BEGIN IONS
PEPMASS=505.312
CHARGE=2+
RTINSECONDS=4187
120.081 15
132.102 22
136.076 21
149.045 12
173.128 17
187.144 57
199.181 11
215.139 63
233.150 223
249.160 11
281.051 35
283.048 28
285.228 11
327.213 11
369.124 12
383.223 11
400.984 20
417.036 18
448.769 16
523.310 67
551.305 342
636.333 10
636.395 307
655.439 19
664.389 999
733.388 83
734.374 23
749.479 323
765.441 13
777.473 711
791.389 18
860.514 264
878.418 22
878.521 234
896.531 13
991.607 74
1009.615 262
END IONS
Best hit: GLRSHLITL 98%
PTMs: none | Chemical formula: C45H80N14O12 | Share of listed intensity explained: 87% | Protein: Interleukin-1 receptor antagonist protein (IL1RN, P18510) | Location: 6-14 | Observed mass: 1008.609 Da | Order taken from the database: G1-R3, S4-H5
Ions assigned: 132.10 [y1], 215.14 [y2-H2O], 233.15 [y2], 327.21 [b3], 523.31 [a5], 551.31 [b5], 636.40 [a6], 664.39 [b6], 749.48 [a7], 777.47 [b7], 860.51 [b8-H2O], 878.52 [b8], 1009.62 [p]

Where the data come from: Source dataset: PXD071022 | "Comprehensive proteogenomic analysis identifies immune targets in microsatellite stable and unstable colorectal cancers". The sample derives from Homo sapiens. The samples were not digested with a protease. Mass spectrometer used: Orbitrap Ascend.